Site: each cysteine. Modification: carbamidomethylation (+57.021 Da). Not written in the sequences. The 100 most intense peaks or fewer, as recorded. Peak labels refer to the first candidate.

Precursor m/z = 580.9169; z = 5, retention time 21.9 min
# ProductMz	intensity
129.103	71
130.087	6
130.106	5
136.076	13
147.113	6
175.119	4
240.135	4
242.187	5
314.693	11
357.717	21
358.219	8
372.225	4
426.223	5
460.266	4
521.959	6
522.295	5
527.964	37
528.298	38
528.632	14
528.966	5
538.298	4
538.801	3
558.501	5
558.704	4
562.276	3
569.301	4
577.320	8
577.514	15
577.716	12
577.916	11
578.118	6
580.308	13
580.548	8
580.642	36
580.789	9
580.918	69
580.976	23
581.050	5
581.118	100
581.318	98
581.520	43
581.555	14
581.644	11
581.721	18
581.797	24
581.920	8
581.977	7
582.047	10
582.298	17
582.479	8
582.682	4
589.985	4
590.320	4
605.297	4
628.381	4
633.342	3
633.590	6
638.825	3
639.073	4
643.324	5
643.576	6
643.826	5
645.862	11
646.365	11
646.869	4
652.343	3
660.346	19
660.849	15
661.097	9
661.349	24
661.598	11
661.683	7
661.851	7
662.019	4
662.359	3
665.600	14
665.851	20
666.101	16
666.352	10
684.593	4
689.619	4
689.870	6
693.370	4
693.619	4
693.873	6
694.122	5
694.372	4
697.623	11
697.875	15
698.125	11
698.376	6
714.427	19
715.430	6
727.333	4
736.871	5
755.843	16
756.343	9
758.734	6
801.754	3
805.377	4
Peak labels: 129.103 [y_1-H2O], 130.087 [y_1-NH3], 130.106 [y_1-H2O isotope], 136.076 [imm(Y)], 147.113 [y_1], 242.187 [b_2], 314.693 [y_7++], 372.225 [y_4], 460.266 [b_7++], 527.964 [y_15+++], 528.298 [y_15+++ isotope], 528.632 [y_15+++ 2nd isotope], 528.966 [y_15+++ 3rd isotope], 538.298 [y_11++], 538.801 [y_11++ isotope], 577.320 [parent-H2O^5], 577.514 [parent-NH3^5], 577.716 [parent-NH3^5 isotope], 577.916 [parent-NH3^5 2nd isotope], 578.118 [parent-NH3^5 3rd isotope], 580.918 [parent^5], 581.118 [parent^5 isotope], 581.318 [parent^5 2nd isotope], 581.520 [parent^5 3rd isotope], 589.985 [y_17+++], 590.320 [y_17+++ isotope], 628.381 [y_7], 645.862 [y_13++], 646.365 [y_13++ isotope], 646.869 [y_13++ 2nd isotope], 660.346 [b_11++], 660.849 [b_11++ isotope], 661.349 [y_19+++], 661.683 [y_19+++ isotope], 662.019 [y_19+++ 2nd isotope], 662.359 [y_19+++ 3rd isotope]
Sequences that fit:
1) LKEKYEKDVADYKSKGKFDGAKGPAK 0.99
Molecular formula: C131H210N34O40; Monoisotopic mass: 2899.5444 Da; Matched intensity: 55%; Bonds covered: 9 of 25; From protein: High mobility group protein B3 (HMGB3, O15347); Residues: 149-174; Species: Homo sapiens; Order not fixed by the main ion series: L1-K2, E3-K7, D8-V9, A10-D11, Y12-K13, S14-K15, G16-D19, G20-K22, G23-A25

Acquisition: The biological material was derived from Homo sapiens. Conditions of this sample: strain: K562; material: cytoplasmic fraction; extract: total protein; method: nanoLC-MS/MS Q Exactive Plus, data-dependent; fraction: unfractionated. Proteins were digested with trypsin. Which fragmentation method? HCD.